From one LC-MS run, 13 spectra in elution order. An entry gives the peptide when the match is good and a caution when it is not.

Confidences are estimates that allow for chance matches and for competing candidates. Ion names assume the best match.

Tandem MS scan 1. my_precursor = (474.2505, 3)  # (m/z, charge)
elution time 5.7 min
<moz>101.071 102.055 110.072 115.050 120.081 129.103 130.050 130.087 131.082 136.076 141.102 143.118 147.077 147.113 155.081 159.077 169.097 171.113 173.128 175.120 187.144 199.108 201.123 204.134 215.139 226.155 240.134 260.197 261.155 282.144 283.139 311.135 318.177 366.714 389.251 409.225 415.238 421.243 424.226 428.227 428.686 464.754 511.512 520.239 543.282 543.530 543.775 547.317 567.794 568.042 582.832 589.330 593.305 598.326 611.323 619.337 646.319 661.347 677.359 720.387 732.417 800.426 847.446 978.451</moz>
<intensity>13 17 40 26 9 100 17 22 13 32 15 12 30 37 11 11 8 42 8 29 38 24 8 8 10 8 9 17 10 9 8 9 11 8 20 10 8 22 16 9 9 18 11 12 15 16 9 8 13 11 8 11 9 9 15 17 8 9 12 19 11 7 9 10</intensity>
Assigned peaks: y1 +K (147.113), y2 +K[GG] (389.251), y4 +TE (619.337), y5 +T (720.387), y10^2+ (611.323), b2 +TP (199.108), y1-H2O (129.103), y1-NH3 (130.087), a2 (171.113), immonium E (102.055)
Leading candidate: TPPTTTTTTEK[GG]K as its M+1 isotope - good, 85%
Intensity explained: 30%
Residues the ladder does not order: T1-P2, P3-T7, T9-E10

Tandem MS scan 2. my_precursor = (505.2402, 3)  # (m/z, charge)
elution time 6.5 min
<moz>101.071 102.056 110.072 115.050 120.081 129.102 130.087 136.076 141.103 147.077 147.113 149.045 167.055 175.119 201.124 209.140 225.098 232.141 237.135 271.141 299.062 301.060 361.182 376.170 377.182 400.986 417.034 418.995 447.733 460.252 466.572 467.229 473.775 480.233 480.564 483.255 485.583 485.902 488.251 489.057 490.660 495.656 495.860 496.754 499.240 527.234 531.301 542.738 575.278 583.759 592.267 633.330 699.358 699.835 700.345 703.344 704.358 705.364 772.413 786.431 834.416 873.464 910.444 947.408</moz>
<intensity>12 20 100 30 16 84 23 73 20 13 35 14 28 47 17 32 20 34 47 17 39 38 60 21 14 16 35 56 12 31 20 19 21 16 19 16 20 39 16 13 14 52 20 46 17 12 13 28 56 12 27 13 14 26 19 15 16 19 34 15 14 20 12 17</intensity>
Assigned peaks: y1 +R (175.119), y2 +G (232.141), y3 +E (361.182), y4 +V (460.252), y5 +D (575.278), y6 +Q (703.344), y8 +DE (947.408), y9^2+ +H (542.738), y10^2+ +V (592.267), b8^2+ (527.234), y10-NH3^2+ (583.759), immonium Q (101.071), immonium E (102.056), immonium H (110.072)
Leading candidate: SK[GG]VHDEQDVEGR as its M+1 isotope - firm, 99%
Intensity explained: 27%
Residues the ladder does not order: S1-K2, D5-E6

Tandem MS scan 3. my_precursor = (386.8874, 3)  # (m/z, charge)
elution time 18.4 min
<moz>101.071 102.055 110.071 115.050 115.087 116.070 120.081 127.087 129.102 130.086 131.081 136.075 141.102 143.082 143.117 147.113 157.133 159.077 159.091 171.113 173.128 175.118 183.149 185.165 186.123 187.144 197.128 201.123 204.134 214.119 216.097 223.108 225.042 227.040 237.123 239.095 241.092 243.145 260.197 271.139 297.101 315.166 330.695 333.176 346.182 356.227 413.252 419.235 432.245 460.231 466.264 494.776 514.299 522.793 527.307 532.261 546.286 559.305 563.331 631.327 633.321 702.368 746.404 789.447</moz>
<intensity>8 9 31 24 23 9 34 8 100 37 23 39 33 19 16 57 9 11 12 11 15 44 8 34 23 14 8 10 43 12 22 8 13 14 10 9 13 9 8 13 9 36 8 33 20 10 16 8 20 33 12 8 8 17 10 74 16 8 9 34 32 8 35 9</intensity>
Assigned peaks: y1 +K (147.113), y2 +G (204.134), y3 +E (333.176), y4 +V (432.245), y5 +N (546.286), y6 +S (633.321), y7 +L (746.404), y8^2+ +K[GG] (494.776), b2 +IG (171.113), b3 +K[GG] (413.252), y1-H2O (129.102), y1-NH3 (130.086), y2-H2O (186.123), y3-H2O (315.166), a2 (143.117), immonium E (102.055)
Leading candidate: IGK[GG]LSNVEGK - firm, 99%
Intensity explained: 37%
Residues the ladder does not order: I1-G2

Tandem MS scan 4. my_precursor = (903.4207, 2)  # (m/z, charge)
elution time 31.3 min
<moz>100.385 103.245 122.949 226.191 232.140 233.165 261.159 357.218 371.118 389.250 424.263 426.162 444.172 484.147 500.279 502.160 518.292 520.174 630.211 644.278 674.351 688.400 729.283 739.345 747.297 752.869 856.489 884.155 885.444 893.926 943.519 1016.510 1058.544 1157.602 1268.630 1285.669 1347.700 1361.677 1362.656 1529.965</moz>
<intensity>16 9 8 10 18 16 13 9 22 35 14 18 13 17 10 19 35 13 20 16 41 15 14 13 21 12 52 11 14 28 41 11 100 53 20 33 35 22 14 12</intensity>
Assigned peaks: y2 +K[GG]K (389.250), y3 +E (518.292), y5 +AV (688.400), y7 +PA (856.489), y8 +S (943.519), y9 +D (1058.544), y10 +V (1157.602), y11 +Q (1285.669), b5 (520.174), b7 +QV (747.297), y3-H2O (500.279), b4-H2O (371.118), b5-H2O (502.160), b6-H2O (630.211), b7-H2O (729.283), parent-H2O^2+ (893.926)
Leading candidate: EGDSMQVDSPAAVEK[GG]K as its M+1 isotope - good, 95%
Intensity explained: 57%
Residues the ladder does not order: E1-M5, P10-A11, A12-V13, K15-K16

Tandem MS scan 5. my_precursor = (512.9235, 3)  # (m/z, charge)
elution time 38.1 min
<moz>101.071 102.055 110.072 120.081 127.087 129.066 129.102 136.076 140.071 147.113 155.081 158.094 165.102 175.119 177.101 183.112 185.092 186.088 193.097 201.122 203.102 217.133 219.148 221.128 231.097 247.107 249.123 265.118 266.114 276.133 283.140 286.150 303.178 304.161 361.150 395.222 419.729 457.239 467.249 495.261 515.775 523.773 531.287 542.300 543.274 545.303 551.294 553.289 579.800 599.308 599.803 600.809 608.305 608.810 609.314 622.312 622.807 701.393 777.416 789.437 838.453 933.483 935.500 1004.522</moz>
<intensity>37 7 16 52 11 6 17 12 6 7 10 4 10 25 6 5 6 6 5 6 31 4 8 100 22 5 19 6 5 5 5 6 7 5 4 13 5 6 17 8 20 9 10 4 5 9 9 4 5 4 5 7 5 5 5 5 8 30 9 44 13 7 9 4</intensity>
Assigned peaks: y1 +R (175.119), y3 +GA (303.178), y6 +PFK[GG] (789.437), y6^2+ (395.222), y8 +SQ (1004.522), y9^2+ +P (551.294), y10^2+ +G (579.800), b2 +TE (231.097), y1-NH3 (158.094), y3-NH3 (286.150), a2 (203.102), immonium Q (101.071), immonium E (102.055), immonium F (120.081)
Leading candidate: TEFGPSQPFK[GG]GAR as its M+1 isotope - firm, 99%
Intensity explained: 35%
Residues the ladder does not order: T1-E2, S6-Q7, P8-K10, G11-A12

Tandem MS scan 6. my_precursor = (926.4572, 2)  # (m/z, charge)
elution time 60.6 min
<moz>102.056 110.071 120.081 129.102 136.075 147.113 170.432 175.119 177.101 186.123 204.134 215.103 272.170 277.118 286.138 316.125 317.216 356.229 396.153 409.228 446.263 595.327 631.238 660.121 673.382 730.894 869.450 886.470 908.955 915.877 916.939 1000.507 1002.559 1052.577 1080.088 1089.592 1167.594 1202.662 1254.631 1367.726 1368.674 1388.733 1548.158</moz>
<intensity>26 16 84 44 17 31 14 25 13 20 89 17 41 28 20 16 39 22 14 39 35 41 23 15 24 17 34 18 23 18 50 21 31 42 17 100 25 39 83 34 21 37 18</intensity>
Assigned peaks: y1 +K (147.113), y2 +G (204.134), y3 +I (317.216), y4 +E (446.263), y6 +NI (673.382), y8 +SK[GG] (1002.559), y9 +S (1089.592), y10 +I (1202.662), y12 +GE (1388.733), y1-H2O (129.102), y2-H2O (186.123), b3-H2O (316.125), b6-H2O (631.238), a1 (102.056), parent-H2O^2+ (916.939), FE internal (277.118), immonium F (120.081)
Leading candidate: EGFEGEISSK[GG]NIEIGK as its M+1 isotope - firm, 99%
Intensity explained: 52%
Residues the ladder does not order: E1-E4, G5-E6, S9-K10, N11-I12

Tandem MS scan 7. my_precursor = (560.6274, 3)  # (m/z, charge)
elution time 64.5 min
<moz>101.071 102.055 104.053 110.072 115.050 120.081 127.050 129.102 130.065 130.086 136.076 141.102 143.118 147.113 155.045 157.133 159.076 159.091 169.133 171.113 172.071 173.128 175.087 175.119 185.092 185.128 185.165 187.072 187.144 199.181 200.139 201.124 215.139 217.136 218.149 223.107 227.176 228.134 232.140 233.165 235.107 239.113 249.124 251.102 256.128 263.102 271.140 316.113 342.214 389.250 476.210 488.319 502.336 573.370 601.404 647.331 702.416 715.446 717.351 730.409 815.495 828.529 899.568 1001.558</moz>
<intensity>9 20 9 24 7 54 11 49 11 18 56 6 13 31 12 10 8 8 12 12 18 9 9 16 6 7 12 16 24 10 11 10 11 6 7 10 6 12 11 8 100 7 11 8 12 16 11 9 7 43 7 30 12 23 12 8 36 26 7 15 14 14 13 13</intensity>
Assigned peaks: y1 +K (147.113), y2 +K[GG] (389.250), y3 +V (488.319), y4 +I (601.404), y5 +N (715.446), y6 +L (828.529), y7 +A (899.568), b2 +DF (263.102), y1-H2O (129.102), y1-NH3 (130.086), a2 (235.107), GEE internal (316.113), immonium E (102.055), immonium F (120.081)
Leading candidate: DFGEETTALNIVK[GG]K as its M+1 isotope - firm, 99%
Intensity explained: 41%
Residues the ladder does not order: D1-F2, G3-T7

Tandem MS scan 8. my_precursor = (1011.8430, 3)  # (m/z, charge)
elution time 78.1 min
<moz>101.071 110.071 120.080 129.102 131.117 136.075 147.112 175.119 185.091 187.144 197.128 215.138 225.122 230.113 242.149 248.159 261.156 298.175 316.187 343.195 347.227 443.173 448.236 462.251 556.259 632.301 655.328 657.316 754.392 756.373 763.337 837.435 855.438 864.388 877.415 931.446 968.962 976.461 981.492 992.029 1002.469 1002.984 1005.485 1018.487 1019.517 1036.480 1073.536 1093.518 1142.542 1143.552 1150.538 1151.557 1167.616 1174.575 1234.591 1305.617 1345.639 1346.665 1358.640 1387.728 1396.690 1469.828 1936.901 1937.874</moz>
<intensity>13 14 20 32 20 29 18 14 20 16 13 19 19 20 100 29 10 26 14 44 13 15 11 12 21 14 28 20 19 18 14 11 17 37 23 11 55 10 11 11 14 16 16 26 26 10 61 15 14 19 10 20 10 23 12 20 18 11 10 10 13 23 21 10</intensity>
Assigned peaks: y1 +K (147.112), y2 +T (248.159), y4 +AE (448.236), y8 (877.415), y10 +PV (1073.536), y11 +T (1174.575), y12 +M (1305.617), y16 (1936.901), y16^2+ (968.962), y17^2+ +V (1018.487), y23^2+ (1345.639), b2 +IQ (242.149), b3 +T (343.195), y1-H2O (129.102), b2-NH3 (225.122), b14-H2O^2+ (855.438), b21-H2O^2+ (1234.591), parent-H2O^3+ (1005.485), VP internal (197.128), QT internal (230.113), TPV internal (298.175), PTDE internal (443.173), PTDEI internal (556.259), PYEK[GG] internal (632.301), PTDEIV internal (655.328), PYEK[GG]M internal (763.337), PYEK[GG]MT internal (864.388), immonium Q (101.071), immonium Y (136.075)
Leading candidate: IQTPTDEIVVPYEK[GG]MTPVSQDVAETK as its M+1 isotope - good, 90%
Intensity explained: 60%
Residues the ladder does not order: I1-Q2, P4-V9, P11-K14, P17-V18, S19-V22, A23-E24

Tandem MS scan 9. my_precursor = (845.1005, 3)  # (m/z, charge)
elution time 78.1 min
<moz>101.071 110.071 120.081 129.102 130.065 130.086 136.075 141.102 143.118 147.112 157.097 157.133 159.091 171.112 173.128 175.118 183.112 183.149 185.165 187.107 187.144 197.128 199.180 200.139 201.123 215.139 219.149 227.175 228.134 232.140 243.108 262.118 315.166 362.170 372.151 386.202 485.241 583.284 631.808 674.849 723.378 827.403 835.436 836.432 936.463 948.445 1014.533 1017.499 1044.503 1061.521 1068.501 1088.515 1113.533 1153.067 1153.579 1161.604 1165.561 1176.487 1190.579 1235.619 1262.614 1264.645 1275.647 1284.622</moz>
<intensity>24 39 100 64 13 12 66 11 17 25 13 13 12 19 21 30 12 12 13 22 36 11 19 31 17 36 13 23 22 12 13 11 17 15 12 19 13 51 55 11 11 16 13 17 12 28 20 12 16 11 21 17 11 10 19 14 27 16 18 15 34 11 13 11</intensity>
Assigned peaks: y1 +R (175.118), y6 (827.403), y9 +PGS (1068.501), y10 +P (1165.561), y10^2+ (583.284), y11 +P (1262.614), y11^2+ (631.808), b2 +NQ (243.108), b3 +E (372.151), immonium Q (101.071), immonium F (120.081), immonium Y (136.075)
Leading candidate: NQELIK[GG]ELSTPPPGSNDLYFR as its M+1 isotope - good, 90%
Intensity explained: 33%
Residues the ladder does not order: N1-Q2, L4-T10, P13-S15, N16-F20

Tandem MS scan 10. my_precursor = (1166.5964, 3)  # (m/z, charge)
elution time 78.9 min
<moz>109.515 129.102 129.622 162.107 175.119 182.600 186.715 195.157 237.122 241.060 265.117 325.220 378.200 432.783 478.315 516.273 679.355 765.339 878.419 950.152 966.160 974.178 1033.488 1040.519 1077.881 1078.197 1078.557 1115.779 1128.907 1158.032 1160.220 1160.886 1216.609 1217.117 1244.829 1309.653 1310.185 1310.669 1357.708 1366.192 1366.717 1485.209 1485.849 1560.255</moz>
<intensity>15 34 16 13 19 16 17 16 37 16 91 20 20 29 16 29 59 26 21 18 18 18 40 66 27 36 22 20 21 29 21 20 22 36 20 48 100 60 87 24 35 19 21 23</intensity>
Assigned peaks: y5 (516.273), y10 (1033.488), y13 +PVK (1357.708), y13^2+ (679.355), y22^2+ (1216.609), y24^2+ +SV (1309.653), y25^2+ +L (1366.192), y30^3+ (1077.881), b2 +TY (265.117), b3 +I (378.200), b7 (765.339), b8 +L (878.419), y1-H2O (129.102), a2 (237.122), PVK internal (325.220), y22^2+ isotope (1217.117)
Leading candidate: TYISGDQLSVDDVK[GG]VYAAVPVKPSDAFPNASK as its M+2 isotope - good, 90%
Intensity explained: 46%
Residues the ladder does not order: T1-Y2, S4-Q7, S9-V10, D11-V19, P20-K22, P23-F27, P28-K32

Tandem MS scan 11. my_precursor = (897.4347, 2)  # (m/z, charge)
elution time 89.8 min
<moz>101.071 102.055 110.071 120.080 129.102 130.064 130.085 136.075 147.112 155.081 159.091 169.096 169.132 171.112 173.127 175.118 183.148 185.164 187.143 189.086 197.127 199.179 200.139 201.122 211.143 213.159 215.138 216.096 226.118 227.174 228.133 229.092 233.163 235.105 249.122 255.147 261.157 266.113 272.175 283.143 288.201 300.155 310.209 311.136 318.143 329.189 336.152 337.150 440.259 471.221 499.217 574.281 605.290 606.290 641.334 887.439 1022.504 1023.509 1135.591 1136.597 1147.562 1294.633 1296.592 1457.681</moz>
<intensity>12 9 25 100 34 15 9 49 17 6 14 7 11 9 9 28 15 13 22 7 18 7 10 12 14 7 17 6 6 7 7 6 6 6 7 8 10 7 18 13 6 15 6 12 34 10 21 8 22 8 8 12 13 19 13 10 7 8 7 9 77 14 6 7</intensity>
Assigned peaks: y1 +R (175.118), y4 +PPA (440.259), y7 +WNF (887.439), y9 +PY (1147.562), y9^2+ (574.281), y10 +F (1294.633), y11 +Y (1457.681), b2 +ST (189.086), b3 +F (336.152), b4 +Y (499.217), b3-H2O (318.143), a4 (471.221), PA internal (169.096), TF internal (249.122), FY-CO internal (283.143), FY internal (311.136), immonium F (120.080), immonium Y (136.075), immonium W (159.091)
Leading candidate: STFYFPYWNFPPAR as its M+1 isotope - firm, 99%
Intensity explained: 47%
Residues the ladder does not order: S1-T2, P6-Y7, W8-F10, P11-A13

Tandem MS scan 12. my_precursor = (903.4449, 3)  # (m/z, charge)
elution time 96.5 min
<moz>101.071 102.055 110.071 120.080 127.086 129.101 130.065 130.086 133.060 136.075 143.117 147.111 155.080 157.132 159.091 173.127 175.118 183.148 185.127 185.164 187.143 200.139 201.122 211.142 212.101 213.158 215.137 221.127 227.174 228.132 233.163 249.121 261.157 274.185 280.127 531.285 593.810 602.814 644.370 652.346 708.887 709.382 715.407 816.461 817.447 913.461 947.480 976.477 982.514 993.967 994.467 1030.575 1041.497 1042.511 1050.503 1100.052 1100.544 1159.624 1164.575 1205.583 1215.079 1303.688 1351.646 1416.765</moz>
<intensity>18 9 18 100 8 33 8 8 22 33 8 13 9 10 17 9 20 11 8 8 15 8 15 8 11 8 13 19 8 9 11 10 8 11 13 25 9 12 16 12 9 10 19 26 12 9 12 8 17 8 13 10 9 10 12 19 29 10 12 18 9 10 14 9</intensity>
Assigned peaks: y1 +N (133.060), y2 +F (280.127), b2 +GP (155.080), b12 (1351.646), b17^2+ (993.967), b18^2+ +I (1050.503), b19^2+ +V (1100.052), b20^2+ +Q[Deamidated] (1164.575), b21^2+ +T (1215.079), b18-H2O^2+ (1041.497), a2 (127.086), immonium Q (101.071), immonium E (102.055), immonium H (110.071), immonium F (120.080), immonium W (159.091), b17^2+ isotope (994.467)
Leading candidate: GPFENLLQHLSDPWHNTIVQ[Deamidated]TFN - tentative, 60%; GPFENLLQHLSDPWHNTIVQTFN as its M+1 isotope - speculative, 20%

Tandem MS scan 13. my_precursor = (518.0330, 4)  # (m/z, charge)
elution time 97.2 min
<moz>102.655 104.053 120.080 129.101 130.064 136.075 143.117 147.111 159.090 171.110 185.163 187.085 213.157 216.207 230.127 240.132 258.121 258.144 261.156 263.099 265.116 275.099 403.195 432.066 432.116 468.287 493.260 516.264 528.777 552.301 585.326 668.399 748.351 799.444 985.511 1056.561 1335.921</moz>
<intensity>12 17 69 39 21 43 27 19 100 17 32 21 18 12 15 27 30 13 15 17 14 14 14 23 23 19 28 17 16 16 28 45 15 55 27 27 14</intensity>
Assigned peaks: y1 +K (147.111), y4 +LAH (468.287), y6 +SI (668.399), y7 +M (799.444), y8 +W (985.511), y8^2+ (493.260), y9 +A (1056.561), y9^2+ (528.777), y10^2+ +L (585.326), b2 +EK (258.144), b3^2+ +D (187.085), y1-H2O (129.101), b2-H2O (240.132), GI-CO internal (143.117), GI internal (171.110), VL-CO internal (185.163), VL internal (213.157), WA-CO internal (230.127), WA internal (258.121), immonium M (104.053), immonium W (159.090)
Leading candidate: EKDGIWAVLAWMSILAHK as its M+1 isotope - good, 90%
Intensity explained: 65%
Residues the ladder does not order: E1-K2, G4-V8, S13-I14, L15-H17

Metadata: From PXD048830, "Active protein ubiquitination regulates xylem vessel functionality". Species sampled: Arabidopsis thaliana. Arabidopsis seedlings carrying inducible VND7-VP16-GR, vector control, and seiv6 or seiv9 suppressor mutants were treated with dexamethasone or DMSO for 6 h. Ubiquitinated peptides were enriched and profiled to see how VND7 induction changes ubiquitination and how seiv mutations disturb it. Urea lysis, filter-aided trypsin digestion, K-ε-GG immunoaffinity enrichment of ubiquitinated peptides, label-free; EASY-nLC 1200 C18 115 min gradient, Q Exactive Plus, data-dependent TOP15. Digestion of the proteins employed trypsin. Instrument: Q Exactive Plus, HCD.